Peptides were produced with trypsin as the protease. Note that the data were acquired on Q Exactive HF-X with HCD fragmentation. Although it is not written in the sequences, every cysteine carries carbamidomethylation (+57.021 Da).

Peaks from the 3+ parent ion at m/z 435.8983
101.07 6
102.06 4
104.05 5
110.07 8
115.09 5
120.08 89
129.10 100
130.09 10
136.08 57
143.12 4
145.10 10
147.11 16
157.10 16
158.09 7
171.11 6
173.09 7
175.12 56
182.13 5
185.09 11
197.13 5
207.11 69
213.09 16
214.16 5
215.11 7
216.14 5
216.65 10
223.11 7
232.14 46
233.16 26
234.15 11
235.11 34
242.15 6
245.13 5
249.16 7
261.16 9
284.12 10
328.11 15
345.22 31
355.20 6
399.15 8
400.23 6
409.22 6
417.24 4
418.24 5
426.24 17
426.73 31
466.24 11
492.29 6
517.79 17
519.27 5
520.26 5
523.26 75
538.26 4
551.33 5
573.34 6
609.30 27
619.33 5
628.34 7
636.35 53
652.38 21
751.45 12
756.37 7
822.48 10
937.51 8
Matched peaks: -
Leading candidate: no confident match
Observed mass: 1304.673 Da